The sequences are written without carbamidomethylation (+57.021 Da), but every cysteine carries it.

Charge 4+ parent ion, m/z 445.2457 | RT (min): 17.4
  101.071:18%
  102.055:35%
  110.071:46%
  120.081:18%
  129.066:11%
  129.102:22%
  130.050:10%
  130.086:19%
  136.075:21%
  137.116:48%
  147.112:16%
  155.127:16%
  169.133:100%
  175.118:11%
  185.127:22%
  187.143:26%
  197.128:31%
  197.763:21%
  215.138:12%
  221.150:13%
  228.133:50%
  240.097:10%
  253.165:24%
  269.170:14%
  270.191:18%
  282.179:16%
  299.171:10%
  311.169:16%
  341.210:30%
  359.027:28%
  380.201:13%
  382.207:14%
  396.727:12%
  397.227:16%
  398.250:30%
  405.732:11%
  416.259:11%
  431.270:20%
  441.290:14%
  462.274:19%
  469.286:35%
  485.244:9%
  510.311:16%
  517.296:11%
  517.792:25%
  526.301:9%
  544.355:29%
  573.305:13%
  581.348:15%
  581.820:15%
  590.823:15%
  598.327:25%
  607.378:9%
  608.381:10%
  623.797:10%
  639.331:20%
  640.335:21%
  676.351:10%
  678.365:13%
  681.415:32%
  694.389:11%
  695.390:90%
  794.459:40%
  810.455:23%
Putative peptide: IRQAEEQIEHLQRK 99%
Modified residues: none; Formula: C75H128N26O24; Source protein: E3 ubiquitin-protein ligase BRE1B (RNF40, O75150); Protein positions: 730-743; Species: Homo sapiens
What each peak is: y1 at 147.112 | y3 at 431.270 | y4 at 544.355 | y5 at 681.415 | y5^2 at 341.210 | y6 at 810.455 | y6^2 at 405.732 | y7^2 at 462.274 | y8^2 at 526.301 | y9^2 at 590.823 | b2 at 270.191 | b3 at 398.250 | b4 at 469.286 | b5 at 598.327 | y1-H2O at 129.102 | y1-NH3 at 130.086 | y6-H2O^2 at 396.727 | y8-H2O^2 at 517.296 | y8-NH3^2 at 517.792 | y9-H2O^2 at 581.820 | b2-NH3 at 253.165 | a4 at 441.290 | internal RQAE at 485.244 | imm(Q) at 101.071 | imm(E) at 102.055 | imm(H) at 110.071

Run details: Species sampled: Homo sapiens. Sample conditions: strain: HEK293; material: cells; extract: total proteome; method: SILAC labelling; fraction: 01. For digestion, trypsin was used. Precursor fragmentation: HCD.